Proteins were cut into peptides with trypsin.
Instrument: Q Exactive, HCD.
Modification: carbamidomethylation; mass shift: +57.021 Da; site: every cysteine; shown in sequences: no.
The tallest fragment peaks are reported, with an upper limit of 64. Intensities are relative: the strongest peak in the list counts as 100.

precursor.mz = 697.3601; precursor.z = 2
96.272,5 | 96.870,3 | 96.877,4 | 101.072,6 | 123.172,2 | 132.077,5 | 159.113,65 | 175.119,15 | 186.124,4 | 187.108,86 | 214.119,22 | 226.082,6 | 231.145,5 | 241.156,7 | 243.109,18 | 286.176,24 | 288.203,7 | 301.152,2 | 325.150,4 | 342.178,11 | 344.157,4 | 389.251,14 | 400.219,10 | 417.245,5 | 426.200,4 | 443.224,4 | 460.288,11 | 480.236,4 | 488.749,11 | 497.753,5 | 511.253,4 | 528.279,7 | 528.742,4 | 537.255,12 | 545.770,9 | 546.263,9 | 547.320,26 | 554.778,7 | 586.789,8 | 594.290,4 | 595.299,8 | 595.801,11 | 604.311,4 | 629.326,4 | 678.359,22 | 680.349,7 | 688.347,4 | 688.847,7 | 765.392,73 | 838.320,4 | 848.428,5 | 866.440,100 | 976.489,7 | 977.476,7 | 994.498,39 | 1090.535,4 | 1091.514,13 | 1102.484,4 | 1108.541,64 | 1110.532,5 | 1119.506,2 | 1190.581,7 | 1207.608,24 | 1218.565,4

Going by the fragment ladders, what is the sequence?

In neutral form, the 2+ precursor at m/z 697.3601 has a mass of 1392.706 Da.

We read the y series from the C-terminus, starting from water plus a proton (19.018):
y1 175.119: +156.101 = R
y2 288.203: +113.084 = L/I
y3 389.251: +101.048 = T
y4 460.288: +71.037 = A
y5 547.320: +87.032 = S
y6 678.359: +131.039 = M
y7 765.392: +87.033 = S
y8 866.440: +101.048 = T
y9 994.498: +128.058 = Q
y10 1108.541: +114.043 = N
y11 1207.608: +99.067 = V
MH+ - last y ion: 186.10 = a mass that would fit S + V

Reading the b ions from the N-terminus, with a proton (1.007) as the start:
b2 187.108: +186.101 = a mass that would fit S + V
b3 286.176: +99.068 = V
b4 400.219: +114.043 = N
b5 528.279: +128.060 = Q
b6 629.326: +101.047 = T

That gives <186.101>VNQTSMSATLR; these steps do not settle the rest. L is written for L/I.

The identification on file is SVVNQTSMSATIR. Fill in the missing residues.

186.101: SV, 186.100 by calculation
The whole peptide comes to 1392.703 Da, against 1392.706 measured.

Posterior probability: 0.99
Marked peaks:
101.072  Imm-Q
159.113  a2
175.119  y1
186.124  internal VN-CO
187.108  b2
214.119  internal VN
243.109  internal NQ
286.176  b3
288.203  y2
342.178  internal VNQ
344.157  internal NQT
389.251  y3
400.219  b4
443.224  internal VNQT
460.288  y4
488.749  y9-H2O^2+
497.753  y9^2+
511.253  b5-NH3
528.279  b5
545.770  y10-H2O^2+
546.263  y10-NH3^2+
547.320  y5
554.778  y10^2+
595.299  y11-H2O^2+
595.801  y11-NH3^2+
604.311  y11^2+
629.326  b6
678.359  y6
688.347  p-H2O^2+
688.847  p-NH3^2+
765.392  y7
848.428  y8-H2O
866.440  y8
976.489  y9-H2O
977.476  y9-NH3
994.498  y9
1090.535  y10-H2O
1091.514  y10-NH3
1108.541  y10
1190.581  y11-NH3
1207.608  y11